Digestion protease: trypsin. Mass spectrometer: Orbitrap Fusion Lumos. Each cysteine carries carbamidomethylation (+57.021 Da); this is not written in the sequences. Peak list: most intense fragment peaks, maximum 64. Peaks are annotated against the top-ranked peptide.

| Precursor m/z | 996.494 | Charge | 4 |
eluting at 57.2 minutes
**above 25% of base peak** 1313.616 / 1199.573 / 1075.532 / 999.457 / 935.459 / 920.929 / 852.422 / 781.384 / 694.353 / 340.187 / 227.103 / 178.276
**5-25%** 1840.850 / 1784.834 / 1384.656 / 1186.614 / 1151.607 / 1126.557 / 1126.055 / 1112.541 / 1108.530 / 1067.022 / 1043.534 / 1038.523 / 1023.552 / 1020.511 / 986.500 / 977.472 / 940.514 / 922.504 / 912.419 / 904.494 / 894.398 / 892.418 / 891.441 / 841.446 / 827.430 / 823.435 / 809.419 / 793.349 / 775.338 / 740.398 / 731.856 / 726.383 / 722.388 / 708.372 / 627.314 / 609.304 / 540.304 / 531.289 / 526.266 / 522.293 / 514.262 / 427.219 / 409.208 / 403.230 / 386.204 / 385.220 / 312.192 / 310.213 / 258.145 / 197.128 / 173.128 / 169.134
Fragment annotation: y3 +QQK 403.230 | y4 +Q 531.289 | y5 +Y 694.353 | y6 +S 781.384 | y7 +A 852.422 | y8 +M(+15.99) 999.457 | y9 +I 1112.541 | y10 +S 1199.573 | y11 +N 1313.616 | y12 +A 1384.656 | y16 2+ 892.418 | y17 +G 1840.850 | y17 2+ 920.929 | y18 2+ +L 977.472 | y20 2+ +PV 1075.532 | y21 2+ +T 1126.055 | b4 427.219 | b5 +I 540.304 | b6 +W 726.383 | b7 +T 827.430 | b8 +L 940.514 | y2-NH3 258.145 | y3-H2O 385.220 | y3-NH3 386.204 | y4-NH3 514.262 | y8-CH4SO 935.459 | y17-NH3 2+ 912.419 | y20-CH4SO 2+ 1043.534 | y20-NH3 2+ 1067.022 | b4-H2O 409.208 | b5-H2O 522.293 | b6-H2O 708.372 | b7-H2O 809.419 | b8-H2O 922.504 | b9-H2O 1023.552 | b10-H2O 1186.614 | a2 173.128 | internal PV-CO 169.134 | internal PV 197.128 | internal PE 227.103 | internal PVL 310.213 | internal LPE 340.187 | internal PEIW 526.266 | internal PEIWT 627.314 | internal PEIWTL 740.398 | y21 2+ iso1 1126.557
First choice: SLPEIWTLTYQQNSATPVLGPNSTANSIM(+15.99)ASYQQQK - 99%
Modified residues: oxidation on M29
Elemental formula: C174H272N46O59S
Matched intensity: 82%
Bond coverage: 20 of 35
Measured neutral mass: 3981.947 Da